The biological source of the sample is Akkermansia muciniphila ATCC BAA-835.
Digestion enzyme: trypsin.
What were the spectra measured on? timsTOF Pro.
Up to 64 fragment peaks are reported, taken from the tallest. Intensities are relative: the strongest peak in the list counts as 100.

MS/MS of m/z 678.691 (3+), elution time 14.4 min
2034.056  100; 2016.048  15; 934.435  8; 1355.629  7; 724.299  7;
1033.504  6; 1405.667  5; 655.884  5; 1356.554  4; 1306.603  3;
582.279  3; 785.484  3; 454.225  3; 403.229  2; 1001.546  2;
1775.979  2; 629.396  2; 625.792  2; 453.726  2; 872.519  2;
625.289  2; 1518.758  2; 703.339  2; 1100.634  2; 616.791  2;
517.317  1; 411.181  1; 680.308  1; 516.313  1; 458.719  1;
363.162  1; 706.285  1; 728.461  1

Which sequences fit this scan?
{"EEGDRHPIVESGVLIGAGAK": "99%"}

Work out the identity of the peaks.
403.23 is y5; 516.31 is y6; 629.40 is y7; 728.46 is y8; 785.48 is y9; 872.52 is y10; 1001.55 is y11; 1100.63 is y12; 655.88 is y14^2+; 1775.98 is y18; 724.30 is b6; 411.18 is b7^2+; 934.44 is b8; 1033.50 is b9; 625.29 is b11^2+; 1306.60 is b12; 1405.67 is b13; 703.34 is b13^2+; 1518.76 is b14; 706.29 is b6-H2O; 458.72 is b8-H2O^2+; 2034.06 is prec; 625.79 is b11^2+ isotope

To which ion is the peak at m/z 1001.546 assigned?
It is y11 at m/z 1001.546: the last 11 residues (ESGVLIGAGAK), charge 1+.

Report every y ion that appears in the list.
y5, y6, y7, y8, y9, y10, y11, y12, y14 and y18.

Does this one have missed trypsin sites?
The number of missed sites is 1: after R5.

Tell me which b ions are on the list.
b6, b7, b8, b9, b11, b12, b13 and b14.